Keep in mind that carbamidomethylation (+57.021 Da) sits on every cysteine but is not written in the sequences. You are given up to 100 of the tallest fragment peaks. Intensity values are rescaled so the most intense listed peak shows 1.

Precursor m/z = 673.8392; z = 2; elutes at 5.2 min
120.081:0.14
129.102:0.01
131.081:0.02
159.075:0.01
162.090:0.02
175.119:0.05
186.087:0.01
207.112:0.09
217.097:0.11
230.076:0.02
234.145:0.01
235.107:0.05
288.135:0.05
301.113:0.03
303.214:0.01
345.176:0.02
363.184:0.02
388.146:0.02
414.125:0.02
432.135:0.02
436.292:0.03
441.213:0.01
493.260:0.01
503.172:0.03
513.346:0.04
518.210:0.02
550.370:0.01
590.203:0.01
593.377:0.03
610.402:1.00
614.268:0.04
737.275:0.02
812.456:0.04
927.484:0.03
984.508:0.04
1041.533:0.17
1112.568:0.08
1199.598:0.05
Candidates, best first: {"FSAGGDSDPPLKR": "confident, 99%"}
Modifications: none
Molecular formula: C58H91N17O20
Theoretical neutral mass: 1345.6626 Da
Explained intensity: 89%
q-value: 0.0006
Measured neutral mass: 1345.664 Da
Peak annotations: 175.12 [y1], 303.21 [y2], 513.35 [y4], 610.40 [y5], 812.46 [y7], 927.48 [y8], 984.51 [y9], 1041.53 [y10], 1112.57 [y11], 1199.60 [y12], 235.11 [b2], 737.28 [b8], 593.38 [y5-NH3], 217.10 [b2-H2O], 288.14 [b3-H2O], 207.11 [a2], 131.08 [internal SA-CO], 159.08 [internal SA], 186.09 [internal AGG], 230.08 [internal GGD], 301.11 [internal AGGD], 436.29 [internal PPLK], 120.08 [imm(F)]

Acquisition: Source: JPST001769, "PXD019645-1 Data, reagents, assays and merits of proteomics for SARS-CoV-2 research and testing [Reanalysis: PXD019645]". For digestion, trypsin was used. Mass spectrometer: Orbitrap Fusion Lumos.